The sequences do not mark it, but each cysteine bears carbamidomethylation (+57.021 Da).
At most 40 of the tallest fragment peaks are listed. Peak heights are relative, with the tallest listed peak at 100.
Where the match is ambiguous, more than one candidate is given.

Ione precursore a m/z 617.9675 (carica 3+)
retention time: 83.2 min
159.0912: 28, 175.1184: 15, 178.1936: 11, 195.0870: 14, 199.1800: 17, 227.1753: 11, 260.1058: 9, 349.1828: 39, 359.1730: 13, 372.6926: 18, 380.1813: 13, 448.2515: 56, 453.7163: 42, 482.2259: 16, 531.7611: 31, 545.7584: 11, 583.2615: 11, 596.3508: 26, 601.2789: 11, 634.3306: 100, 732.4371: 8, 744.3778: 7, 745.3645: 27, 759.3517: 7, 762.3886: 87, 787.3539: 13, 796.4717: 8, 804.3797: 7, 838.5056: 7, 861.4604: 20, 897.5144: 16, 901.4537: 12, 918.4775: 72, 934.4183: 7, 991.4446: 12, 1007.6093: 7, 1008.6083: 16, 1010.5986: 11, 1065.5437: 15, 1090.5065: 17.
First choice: HGYKDWFGVQWVSSR, firm
Mods: none
Calculated mass: 1850.8853 Da
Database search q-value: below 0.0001
Source protein: Rod outer segment membrane protein 1 (ROM1, Q03395)
Species: Homo sapiens
Measured neutral mass: 1850.881 Da
Order taken from the database: H1-G2, Y3-D5
Fragment ions:
y5: 634.3306
y6: 762.3886
y8: 918.4775
y4: 448.2515
y3: 349.1828
Imm-W: 159.0912
y6-NH3: 745.3645
y7: 861.4604
y6-H2O++: 372.6926
b9: 1090.5065
y1: 175.1184
y9: 1065.5437
b2: 195.0870
b6: 787.3539
b8: 991.4446
y8-NH3: 901.4537
b9++: 545.7584
b5: 601.2789
b5-H2O: 583.2615
y6-H2O: 744.3778
b7: 934.4183
a6: 759.3517

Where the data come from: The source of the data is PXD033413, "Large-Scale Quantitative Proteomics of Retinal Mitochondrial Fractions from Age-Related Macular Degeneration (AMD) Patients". Sample from Homo sapiens. Sample details: material: retinal pigment epithelium, organelle-enriched fraction; clinical group: early AMD (Minnesota Grading System stage 2). Proteolysis: trypsin. Acquisition was done on Orbitrap Fusion Lumos.